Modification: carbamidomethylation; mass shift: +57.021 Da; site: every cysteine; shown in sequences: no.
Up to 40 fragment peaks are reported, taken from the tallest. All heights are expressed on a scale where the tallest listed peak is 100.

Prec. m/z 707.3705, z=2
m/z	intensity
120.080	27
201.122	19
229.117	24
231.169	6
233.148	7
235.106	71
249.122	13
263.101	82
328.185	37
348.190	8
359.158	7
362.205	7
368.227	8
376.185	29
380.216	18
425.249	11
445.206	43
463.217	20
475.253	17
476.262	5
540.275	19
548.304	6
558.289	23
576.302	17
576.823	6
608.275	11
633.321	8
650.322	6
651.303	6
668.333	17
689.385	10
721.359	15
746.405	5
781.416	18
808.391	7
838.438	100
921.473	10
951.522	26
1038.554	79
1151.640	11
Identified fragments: 231.17 y2 +LV; 368.23 y3 +H; 425.25 y4 +G; 540.28 y5 +D; 668.33 y6 +Q; 781.42 y7 +L; 838.44 y8 +G; 951.52 y9 +L; 476.26 y9++; 1038.55 y10 +S; 1151.64 y11 +I; 263.10 b2 +DF; 376.19 b3 +I; 463.22 b4 +S; 576.30 b5 +L; 633.32 b6 +G; 746.41 b7 +L; 650.32 y6-H2O; 651.30 y6-NH3; 445.21 b4-H2O; 558.29 b5-H2O; 235.11 a2; 348.19 a3; 548.30 a5; 201.12 IS internal; 120.08 imm(F)
ID: DFISLGLQDGHLV 0.99
Modifications: none; Cleavages seen: 10 of 12; Protein: Basement membrane-specific heparan sulfate proteoglycan core protein (HSPG2, P98160); Location: 4258-4270; Observed mass: 1412.726 Da

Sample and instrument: Sample source (organism): Homo sapiens. Recorded for this sample: material: urine. The peptide ions were fragmented by HCD.